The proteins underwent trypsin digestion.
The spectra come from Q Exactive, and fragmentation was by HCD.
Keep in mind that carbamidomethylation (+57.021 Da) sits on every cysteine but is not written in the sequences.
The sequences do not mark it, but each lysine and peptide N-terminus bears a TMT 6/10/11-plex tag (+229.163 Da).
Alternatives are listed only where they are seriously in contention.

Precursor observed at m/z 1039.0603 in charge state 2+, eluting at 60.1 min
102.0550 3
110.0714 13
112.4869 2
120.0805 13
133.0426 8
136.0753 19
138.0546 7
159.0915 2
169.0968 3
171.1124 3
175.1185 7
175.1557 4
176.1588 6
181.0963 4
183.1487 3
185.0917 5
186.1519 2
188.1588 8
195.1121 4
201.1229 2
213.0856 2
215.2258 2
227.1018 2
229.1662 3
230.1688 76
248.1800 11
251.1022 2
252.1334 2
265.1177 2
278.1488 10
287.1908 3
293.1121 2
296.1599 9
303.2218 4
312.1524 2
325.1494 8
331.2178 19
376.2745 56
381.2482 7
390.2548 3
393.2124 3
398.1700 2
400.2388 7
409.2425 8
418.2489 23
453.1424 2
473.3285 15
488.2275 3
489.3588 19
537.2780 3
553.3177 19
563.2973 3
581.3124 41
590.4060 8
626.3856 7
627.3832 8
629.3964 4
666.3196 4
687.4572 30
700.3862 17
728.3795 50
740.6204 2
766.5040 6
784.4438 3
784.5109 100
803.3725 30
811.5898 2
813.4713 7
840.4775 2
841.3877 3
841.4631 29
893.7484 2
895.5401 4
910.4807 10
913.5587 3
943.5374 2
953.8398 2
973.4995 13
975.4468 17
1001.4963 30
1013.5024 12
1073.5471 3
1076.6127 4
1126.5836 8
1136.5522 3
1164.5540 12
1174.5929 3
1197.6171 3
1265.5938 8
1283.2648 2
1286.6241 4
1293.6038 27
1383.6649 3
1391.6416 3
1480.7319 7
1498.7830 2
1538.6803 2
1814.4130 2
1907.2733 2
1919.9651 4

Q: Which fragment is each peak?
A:
imm(E)	102.0550
imm(F)	120.0805
imm(C(cam))	133.0426
imm(Y)	136.0753
internal-PP	195.1121
internal-EP	227.1018
intact tag	230.1688
internal-SY	251.1022
internal-YE-CO	265.1177
internal-PPT-H2O	278.1488
internal-YE	293.1121
internal-PPT	296.1599
a1+	303.2218
b1+	331.2178
y1+	376.2745
a2+	390.2548
internal-SYF	398.1700
b2-H2O+	400.2388
internal-PPTI	409.2425
b2+	418.2489
internal-CYE	453.1424
y2+	489.3588
a3+	553.3177
b3-H2O+	563.2973
b3+	581.3124
y3+	590.4060
y4+	687.4572
a4+	700.3862
b4+	728.3795
y5-H2O+	766.5040
y5+	784.5109
a5+	813.4713
b5+	841.4631
y6-H2O+	895.5401
y6+	913.5587
a6+	973.4995
b6+	1001.4963
y7+	1076.6127
b7+	1164.5540
b8+	1293.6038

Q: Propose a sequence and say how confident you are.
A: TSYFLCYEPPTIK
Probability correct: 0.99

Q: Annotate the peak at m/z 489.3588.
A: You are looking at y2+ at m/z 489.3588, which corresponds to the last 2 residues (IK), charge 1+.